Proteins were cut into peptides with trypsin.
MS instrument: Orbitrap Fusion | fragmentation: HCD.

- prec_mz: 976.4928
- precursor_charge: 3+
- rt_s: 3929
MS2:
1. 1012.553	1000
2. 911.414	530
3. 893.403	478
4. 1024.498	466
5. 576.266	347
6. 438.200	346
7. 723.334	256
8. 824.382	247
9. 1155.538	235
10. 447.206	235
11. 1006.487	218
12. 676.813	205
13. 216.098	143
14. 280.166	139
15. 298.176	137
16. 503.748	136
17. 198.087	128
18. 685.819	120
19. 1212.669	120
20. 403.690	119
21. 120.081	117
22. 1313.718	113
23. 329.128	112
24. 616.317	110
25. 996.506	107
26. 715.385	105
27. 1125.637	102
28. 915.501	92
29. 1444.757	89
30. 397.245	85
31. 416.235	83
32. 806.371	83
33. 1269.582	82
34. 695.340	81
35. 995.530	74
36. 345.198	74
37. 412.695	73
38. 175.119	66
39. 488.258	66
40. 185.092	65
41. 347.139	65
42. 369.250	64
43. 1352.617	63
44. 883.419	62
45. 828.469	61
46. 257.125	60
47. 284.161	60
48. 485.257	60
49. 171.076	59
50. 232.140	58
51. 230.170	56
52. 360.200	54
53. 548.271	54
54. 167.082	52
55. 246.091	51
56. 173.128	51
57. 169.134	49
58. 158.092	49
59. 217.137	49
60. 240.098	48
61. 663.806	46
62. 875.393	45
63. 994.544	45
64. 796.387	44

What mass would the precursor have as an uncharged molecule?
It comes to 2926.457 Da, via (m/z − 1.00728) × 3.

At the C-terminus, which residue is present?
Arginine, symbol R.

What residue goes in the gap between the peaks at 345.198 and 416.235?
Here the gap is 71.037, a match for alanine (A) with its residue mass of 71.037.

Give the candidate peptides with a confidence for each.
1. [+229.1629]-DAC[+57.0215]FTSLMNTLMTSLPSLVQQQGR (99%)

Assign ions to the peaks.
1012.553  y9
911.414  b6
893.403  b6-H2O
1024.498  b7
576.266  b3
723.334  b4
824.382  b5
1155.538  b8
1006.487  b7-H2O
216.098  int(NT)
280.166  int(SLP-H2O)
298.176  int(SLP)
198.087  int(NT-H2O)
1212.669  y11
120.081  immonium F
1313.718  y12
329.128  int(MNT-H2O)
616.317  y5
996.506  a7
715.385  y6
1125.637  y10
915.501  y8
1444.757  y13
397.245  int(PSLV)
416.235  b2
806.371  b5-H2O
1269.582  b9
695.340  a4
995.530  y9-NH3
345.198  b1
175.119  y1
488.258  y4
185.092  int(PS)
347.139  int(MNT)
1352.617  b10-H2O
883.419  a6
828.469  y7
257.125  int(QQ)
232.140  y2
230.170  whole tag
360.200  y3
548.271  a3
167.082  int(PS-H2O)
246.091  int(MN)
158.092  y1-NH3
994.544  y9-H2O
796.387  a5

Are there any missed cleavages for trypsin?
None present.

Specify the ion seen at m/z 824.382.
Identity of m/z 824.382: b5 - the first 5 residues (DACFT), charge 1+.